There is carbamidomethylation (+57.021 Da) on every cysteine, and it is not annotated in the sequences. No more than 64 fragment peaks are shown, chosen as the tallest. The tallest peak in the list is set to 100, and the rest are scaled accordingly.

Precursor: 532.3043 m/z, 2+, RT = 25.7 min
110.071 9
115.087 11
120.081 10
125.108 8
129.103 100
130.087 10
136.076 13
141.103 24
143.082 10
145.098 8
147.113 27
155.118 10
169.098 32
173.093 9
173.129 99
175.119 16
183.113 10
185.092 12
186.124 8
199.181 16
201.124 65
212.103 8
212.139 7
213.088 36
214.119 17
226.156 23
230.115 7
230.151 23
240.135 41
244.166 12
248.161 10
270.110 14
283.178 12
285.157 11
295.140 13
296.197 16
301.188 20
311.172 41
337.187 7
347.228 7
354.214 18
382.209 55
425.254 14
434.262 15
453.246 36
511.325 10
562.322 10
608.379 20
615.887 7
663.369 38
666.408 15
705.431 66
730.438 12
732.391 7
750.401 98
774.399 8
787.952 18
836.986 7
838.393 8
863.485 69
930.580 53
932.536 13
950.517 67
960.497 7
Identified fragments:
m/z 147.113: y1 +K
m/z 347.228: y3 +SL
m/z 434.262: y4 +S
m/z 562.322: y5 +Q
m/z 663.369: y6 +T
m/z 750.401: y7 +S
m/z 863.485: y8 +L
m/z 950.517: y9 +S
m/z 201.124: b2 +LS
m/z 129.103: y1-H2O
m/z 130.087: y1-NH3
m/z 732.391: y7-H2O
m/z 183.113: b2-H2O
m/z 296.197: b3-H2O
m/z 173.129: a2
Top candidate: LSLSTQSSLK, probability 99%
Calculated monoisotopic mass: 1062.5921 Da | Precursor mass error: +1.8 ppm | Bonds covered: 8 of 9 | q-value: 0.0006 | Observed mass: 1062.594 Da | Residues the ladder does not order: S8-L9

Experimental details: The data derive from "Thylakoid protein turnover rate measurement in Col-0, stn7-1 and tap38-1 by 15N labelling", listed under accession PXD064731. organism=Arabidopsis thaliana. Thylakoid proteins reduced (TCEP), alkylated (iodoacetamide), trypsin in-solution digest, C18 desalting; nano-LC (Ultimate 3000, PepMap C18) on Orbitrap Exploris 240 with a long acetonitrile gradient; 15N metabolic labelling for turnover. Sample details: strain: Col-0; genotype: wild type; treatment: 15N metabolic labelling. The proteins had been digested by trypsin. Fragmentation: HCD; instrument: Orbitrap Exploris 240.